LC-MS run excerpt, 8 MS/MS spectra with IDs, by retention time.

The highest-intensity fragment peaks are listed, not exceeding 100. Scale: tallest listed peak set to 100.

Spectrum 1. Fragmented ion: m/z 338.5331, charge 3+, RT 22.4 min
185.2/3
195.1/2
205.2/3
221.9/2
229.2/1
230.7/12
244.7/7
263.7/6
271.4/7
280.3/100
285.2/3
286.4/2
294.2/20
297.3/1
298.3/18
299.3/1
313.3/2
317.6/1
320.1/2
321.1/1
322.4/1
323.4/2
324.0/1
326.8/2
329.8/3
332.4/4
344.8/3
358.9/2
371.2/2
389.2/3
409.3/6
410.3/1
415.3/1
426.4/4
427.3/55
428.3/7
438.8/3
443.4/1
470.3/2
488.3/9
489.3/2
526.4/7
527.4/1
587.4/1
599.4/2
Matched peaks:
- 185.2: y1+ +R(+10.01)
- 298.3: y2+ +L
- 427.3: y3+ +E
- 526.4: y4+ +V
- 263.7: y4++
- 438.8: y7++ +K(+8.01)DV
- 389.2: b3+ +HK(+8.01)D
- 195.1: b3++
- 488.3: b4+ +V
- 244.7: b4++
- 294.2: b5++ +V
- 358.9: b6++ +E
- 280.3: y2-H2O+
- 409.3: y3-H2O+
- 470.3: b4-H2O+
- 410.3: y3-H2O+ M+1
- 428.3: y3+ M+1
- 489.3: b4+ M+1
- 527.4: y4+ M+1
Candidate: HK(+8.01)DVVELR(+10.01)
Estimated confidence: confident, 99%
Mods: a heavy SILAC label on K2 and a heavy SILAC label on R8 | Observed mass: 1012.577 Da

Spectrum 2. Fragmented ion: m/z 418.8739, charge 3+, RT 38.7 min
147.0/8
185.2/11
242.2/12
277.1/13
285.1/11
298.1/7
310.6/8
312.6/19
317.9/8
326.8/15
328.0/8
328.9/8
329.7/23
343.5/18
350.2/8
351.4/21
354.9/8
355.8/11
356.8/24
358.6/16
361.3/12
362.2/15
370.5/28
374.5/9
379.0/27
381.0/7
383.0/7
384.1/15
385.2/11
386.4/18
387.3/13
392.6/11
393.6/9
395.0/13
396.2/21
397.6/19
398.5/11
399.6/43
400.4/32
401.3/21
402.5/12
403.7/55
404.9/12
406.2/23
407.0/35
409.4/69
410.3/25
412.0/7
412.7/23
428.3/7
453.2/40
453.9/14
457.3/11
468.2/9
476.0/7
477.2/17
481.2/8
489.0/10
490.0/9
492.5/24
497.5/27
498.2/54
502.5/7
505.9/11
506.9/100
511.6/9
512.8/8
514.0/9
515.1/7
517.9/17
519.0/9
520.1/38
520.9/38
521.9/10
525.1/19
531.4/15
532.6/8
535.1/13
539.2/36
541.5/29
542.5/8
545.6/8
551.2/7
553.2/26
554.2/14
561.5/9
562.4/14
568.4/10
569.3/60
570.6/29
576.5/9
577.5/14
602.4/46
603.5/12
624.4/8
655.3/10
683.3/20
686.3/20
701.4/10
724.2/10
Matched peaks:
- 498.2: y4+
- 569.3: y5+ +A
- 285.1: y5++
- 539.2: b4+
- 686.3: b5+ +F
Candidate: R(+10.01)EENFADEVK(+8.01)
Estimated confidence: probable, 90%
Mods: a heavy SILAC label on R1 and a heavy SILAC label on K10 | Observed mass: 1253.600 Da

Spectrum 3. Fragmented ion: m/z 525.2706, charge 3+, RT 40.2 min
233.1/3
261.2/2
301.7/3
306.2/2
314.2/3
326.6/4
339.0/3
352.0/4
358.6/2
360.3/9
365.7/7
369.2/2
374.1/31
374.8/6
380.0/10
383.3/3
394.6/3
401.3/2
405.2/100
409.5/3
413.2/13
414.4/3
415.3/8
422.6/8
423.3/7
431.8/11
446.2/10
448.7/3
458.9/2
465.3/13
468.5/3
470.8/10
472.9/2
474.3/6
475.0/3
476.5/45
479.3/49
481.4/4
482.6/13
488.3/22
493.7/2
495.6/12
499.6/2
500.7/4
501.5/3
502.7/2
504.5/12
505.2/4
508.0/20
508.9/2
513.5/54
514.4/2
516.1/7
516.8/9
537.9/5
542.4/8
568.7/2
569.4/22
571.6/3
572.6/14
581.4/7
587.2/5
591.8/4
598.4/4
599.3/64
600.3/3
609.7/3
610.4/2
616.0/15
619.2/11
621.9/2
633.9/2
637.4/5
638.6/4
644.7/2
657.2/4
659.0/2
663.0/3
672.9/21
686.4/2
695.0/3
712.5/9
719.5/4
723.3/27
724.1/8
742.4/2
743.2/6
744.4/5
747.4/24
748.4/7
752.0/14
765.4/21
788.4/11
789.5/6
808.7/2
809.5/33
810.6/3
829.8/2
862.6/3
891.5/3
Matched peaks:
- 314.2: y2+ +ER(+10.01)
- 413.2: y3+ +V
- 542.4: y4+ +E
- 599.3: y5+ +G
- 712.5: y6+ +L
- 809.5: y7+ +P
- 616.0: y12++
- 672.9: y13++ +N
- 723.3: y14++ +T
- 752.0: y15++ +G
- 401.3: b5+
- 637.4: b7+ +VH
- 765.4: b9+ +GA
- 488.3: b11++ +PL
- 516.8: b12++ +G
- 747.4: b9-H2O+
- 374.1: b9-H2O++
- 479.3: b11-H2O++
- 508.0: b12-H2O++
- 405.2: y7++ or y12-H2O+++
- 431.8: b10++ or y8-H2O++
- 414.4: y3+ M+1
- 600.3: y5+ M+1
- 748.4: b9-H2O+ M+1
- 810.6: y7+ M+1
Candidate: AGTNGVHGAPLGEVER(+10.01)
Estimated confidence: confident, 99%
Mods: a heavy SILAC label on R16 | Observed mass: 1572.790 Da

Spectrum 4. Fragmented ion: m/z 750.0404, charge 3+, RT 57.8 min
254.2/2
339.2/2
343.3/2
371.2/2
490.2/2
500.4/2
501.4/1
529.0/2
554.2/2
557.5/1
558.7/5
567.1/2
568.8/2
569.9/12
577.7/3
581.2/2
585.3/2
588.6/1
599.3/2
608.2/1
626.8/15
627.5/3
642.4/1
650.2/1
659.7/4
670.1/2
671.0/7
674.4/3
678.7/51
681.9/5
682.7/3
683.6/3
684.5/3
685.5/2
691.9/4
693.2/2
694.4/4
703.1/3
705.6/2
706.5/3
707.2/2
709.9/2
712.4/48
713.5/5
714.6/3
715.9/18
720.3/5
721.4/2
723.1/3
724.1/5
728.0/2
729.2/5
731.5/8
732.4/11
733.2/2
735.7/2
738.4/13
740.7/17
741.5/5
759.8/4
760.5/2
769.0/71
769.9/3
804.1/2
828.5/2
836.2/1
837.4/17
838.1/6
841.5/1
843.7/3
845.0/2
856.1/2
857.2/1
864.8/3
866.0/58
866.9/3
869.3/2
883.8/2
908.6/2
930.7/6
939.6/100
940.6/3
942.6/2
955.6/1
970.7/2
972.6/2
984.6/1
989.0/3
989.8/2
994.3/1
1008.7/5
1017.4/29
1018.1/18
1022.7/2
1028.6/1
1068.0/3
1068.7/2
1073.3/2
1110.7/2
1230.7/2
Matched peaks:
- 569.9: y10++
- 627.5: y11++ +D
- 671.0: y12++ +S
- 720.3: y13++ +V
- 769.0: y14++ +P
- 837.4: y15++ +H
- 866.0: y16++ +G
- 939.6: y17++ +F
- 626.8: y17+++
- 989.0: y18++ +V
- 1017.4: y19++ +G
- 678.7: y19+++
- 1068.0: y20++ +T
- 712.4: b7+
- 908.6: b9+ +PV
- 254.2: b3-H2O+
- 713.5: b7+ M+1
Candidate: LTGVFGHPVSDR(+10.01)ENSMTAGPR(+10.01)
Estimated confidence: confident, 99%
Mods: a heavy SILAC label on R12 and a heavy SILAC label on R21 | Observed mass: 2247.099 Da

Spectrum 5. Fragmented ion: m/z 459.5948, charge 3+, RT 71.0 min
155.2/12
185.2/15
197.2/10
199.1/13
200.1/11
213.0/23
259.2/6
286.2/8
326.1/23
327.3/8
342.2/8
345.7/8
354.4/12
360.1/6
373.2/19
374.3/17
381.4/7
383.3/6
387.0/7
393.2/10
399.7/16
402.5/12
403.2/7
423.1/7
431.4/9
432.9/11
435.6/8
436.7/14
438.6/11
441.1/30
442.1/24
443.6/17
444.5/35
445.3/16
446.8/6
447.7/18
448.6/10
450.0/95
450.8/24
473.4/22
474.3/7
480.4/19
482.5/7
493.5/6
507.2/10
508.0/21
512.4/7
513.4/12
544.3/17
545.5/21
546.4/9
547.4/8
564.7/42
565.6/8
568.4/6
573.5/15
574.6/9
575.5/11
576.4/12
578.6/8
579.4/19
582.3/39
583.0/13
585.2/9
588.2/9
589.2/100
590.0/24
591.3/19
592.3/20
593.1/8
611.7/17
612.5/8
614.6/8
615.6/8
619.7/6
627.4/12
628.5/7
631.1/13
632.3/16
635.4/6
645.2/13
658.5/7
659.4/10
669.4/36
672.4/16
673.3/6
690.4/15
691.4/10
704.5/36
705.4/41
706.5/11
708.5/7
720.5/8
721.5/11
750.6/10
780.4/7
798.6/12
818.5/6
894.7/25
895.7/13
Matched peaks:
- 155.2: y1+ +K(+8.01)
- 286.2: y2+ +M
- 513.4: y4+ +NI
- 612.5: y5+ +V
- 669.4: y6+ +G
- 798.6: y7+ +E
- 480.4: b4+
- 579.4: b5+ +V
- 708.5: b6+ +E
- 383.3: b7++ +G
- 432.9: b8++ +V
Candidate: DR(+10.01)VVVEGVNIMK(+8.01)
Estimated confidence: confident, 99%
Mods: a heavy SILAC label on R2 and a heavy SILAC label on K12 | Observed mass: 1375.763 Da

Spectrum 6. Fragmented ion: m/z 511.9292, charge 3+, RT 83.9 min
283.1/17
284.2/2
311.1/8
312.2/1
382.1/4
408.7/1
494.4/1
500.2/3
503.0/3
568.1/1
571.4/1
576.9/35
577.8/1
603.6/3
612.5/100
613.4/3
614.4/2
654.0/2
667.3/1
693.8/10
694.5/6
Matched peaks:
- 576.9: y9++
- 612.5: y10++ +A
- 693.8: y11++ +Y
- 311.1: b2+ +FY
- 382.1: b3+ +A
- 283.1: a2+
Candidate: FYAPQFLNHFNK(+8.01)
Estimated confidence: probable, 90%
Mods: a heavy SILAC label on K12 | Observed mass: 1532.766 Da

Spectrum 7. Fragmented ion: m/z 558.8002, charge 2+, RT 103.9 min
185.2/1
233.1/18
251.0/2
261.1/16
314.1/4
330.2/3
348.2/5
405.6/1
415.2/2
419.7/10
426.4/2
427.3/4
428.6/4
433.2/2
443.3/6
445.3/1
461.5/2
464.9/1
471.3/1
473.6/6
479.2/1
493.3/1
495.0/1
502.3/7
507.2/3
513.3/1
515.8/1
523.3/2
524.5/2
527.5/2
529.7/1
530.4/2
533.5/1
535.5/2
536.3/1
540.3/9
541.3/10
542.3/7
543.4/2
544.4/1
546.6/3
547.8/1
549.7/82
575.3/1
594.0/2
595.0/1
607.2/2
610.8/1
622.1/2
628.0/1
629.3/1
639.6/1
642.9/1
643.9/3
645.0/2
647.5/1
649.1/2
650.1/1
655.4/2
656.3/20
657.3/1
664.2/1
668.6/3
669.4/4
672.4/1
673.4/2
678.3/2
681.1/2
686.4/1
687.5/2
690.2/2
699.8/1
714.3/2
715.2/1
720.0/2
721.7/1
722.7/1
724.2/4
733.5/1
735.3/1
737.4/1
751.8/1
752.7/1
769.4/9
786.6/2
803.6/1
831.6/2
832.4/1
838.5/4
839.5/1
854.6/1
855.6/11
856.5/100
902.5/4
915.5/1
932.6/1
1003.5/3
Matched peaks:
- 314.1: y2+ +ER(+10.01)
- 427.3: y3+ +L
- 656.3: y5+ +ND
- 769.4: y6+ +L
- 856.5: y7+ +S
- 1003.5: y8+ +F
- 502.3: y8++
- 261.1: b2+ +LF
- 348.2: b3+ +S
- 838.5: y7-H2O+
- 419.7: y7-H2O++
- 330.2: b3-H2O+
- 443.3: b4-H2O+
- 673.4: b6-NH3+
- 233.1: a2+
- 549.7: p-H2O++
- 657.3: y5+ M+1
- 839.5: y7-H2O+ M+1
Candidate: LFSLNDLER(+10.01)
Estimated confidence: confident, 99%
Mods: a heavy SILAC label on R9 | Observed mass: 1115.586 Da

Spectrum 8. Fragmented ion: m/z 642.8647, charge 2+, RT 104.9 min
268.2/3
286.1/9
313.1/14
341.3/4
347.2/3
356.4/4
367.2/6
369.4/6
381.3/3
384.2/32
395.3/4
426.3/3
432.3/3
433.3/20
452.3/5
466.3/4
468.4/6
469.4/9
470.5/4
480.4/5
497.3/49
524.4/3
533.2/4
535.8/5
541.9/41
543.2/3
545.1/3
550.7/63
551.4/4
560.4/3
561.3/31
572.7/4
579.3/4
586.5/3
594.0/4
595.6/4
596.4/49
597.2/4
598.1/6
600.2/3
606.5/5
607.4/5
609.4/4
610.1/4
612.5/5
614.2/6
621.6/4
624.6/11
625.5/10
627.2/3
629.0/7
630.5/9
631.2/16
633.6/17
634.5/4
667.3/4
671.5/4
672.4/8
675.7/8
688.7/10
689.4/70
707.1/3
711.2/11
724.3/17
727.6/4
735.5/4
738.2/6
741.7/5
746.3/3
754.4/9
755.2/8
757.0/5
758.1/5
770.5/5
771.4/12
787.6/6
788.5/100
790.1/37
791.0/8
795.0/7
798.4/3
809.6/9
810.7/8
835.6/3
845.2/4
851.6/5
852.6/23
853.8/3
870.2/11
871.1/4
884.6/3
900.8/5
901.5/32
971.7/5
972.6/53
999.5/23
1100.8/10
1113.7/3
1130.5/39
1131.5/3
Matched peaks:
- 286.1: y2+ +MK(+8.01)
- 433.3: y3+ +F
- 561.3: y4+ +Q
- 689.4: y5+ +Q
- 788.5: y6+ +V
- 901.5: y7+ +L
- 972.6: y8+ +A
- 1100.8: y9+ +Q
- 550.7: y9++
- 313.1: b3+ +AIQ
- 384.2: b4+ +A
- 497.3: b5+ +L
- 596.4: b6+ +V
- 724.3: b7+ +Q
- 852.6: b8+ +Q
- 999.5: b9+ +F
- 1130.5: b10+ +M
- 268.2: y2-H2O+
- 771.4: y6-NH3+
- 367.2: b4-NH3+
- 480.4: b5-NH3+
- 469.4: a5+
- 633.6: p-H2O++
- 597.2: b6+ M+1
- 1131.5: b10+ M+1
Candidate: AIQALVQQFMK(+8.01)
Estimated confidence: confident, 99%
Mods: a heavy SILAC label on K11 | Observed mass: 1283.715 Da

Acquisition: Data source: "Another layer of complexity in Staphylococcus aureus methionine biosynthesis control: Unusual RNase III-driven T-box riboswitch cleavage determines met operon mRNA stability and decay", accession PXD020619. Sample species: Staphylococcus aureus subsp. aureus str. Newman. Glass-bead lysis, TCEP reduction, iodoacetamide alkylation, tryptic in-solution digest, C18 ZipTip desalting; nanoLC (20 cm C18, 180 min acetonitrile gradient) on Orbitrap Elite/Velos Pro, full scan at 60,000 resolution, top-20 CID MS/MS in ion trap. Protein cleavage by trypsin. MS2 fragmentation method: CID. Fragment masses are of low resolution, good to about 0.5 m/z.